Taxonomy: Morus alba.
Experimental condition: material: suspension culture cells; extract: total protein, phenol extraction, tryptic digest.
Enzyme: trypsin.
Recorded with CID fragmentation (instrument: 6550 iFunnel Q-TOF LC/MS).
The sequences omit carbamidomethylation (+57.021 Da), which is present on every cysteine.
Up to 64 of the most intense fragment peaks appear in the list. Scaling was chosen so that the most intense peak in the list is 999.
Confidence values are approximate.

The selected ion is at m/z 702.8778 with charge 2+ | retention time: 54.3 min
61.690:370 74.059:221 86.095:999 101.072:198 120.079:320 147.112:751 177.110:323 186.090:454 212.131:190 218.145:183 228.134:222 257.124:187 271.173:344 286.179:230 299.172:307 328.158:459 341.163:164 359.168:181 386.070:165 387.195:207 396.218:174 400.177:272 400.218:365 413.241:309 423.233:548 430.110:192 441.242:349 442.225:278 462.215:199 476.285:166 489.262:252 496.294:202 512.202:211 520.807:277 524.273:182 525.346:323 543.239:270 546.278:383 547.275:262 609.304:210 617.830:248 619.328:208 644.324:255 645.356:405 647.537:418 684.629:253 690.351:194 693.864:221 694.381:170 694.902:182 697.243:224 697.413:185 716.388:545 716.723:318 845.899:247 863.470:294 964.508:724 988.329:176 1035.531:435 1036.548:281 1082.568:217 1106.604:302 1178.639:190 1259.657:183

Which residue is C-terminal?
It is lysine (K).

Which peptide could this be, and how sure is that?
IGGAAATFAVGAGDVK (99%)

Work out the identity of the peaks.
* 86.10 = imm. L/I
* 147.11 = y1
* 964.51 = y10
* 423.23 = b6-H2O
* 716.39 = y8
* 1035.53 = y11
* 645.36 = y7
* 546.28 = y6
* 400.22 = y4-H2O
* 441.24 = b6
* 120.08 = imm. F
* 299.17 = b4
* 1106.60 = y12
* 863.47 = y9
* 489.26 = y5
* 617.83 = y14²⁺
* 228.13 = b3
* 74.06 = imm. T
* 693.86 = prec-H2O²⁺
* 609.30 = y14-NH3²⁺
* 257.12 = internal GGAA
* 524.27 = b7-H2O

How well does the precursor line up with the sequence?
The error is +0.1 ppm, given a calculated m/z of 702.8777.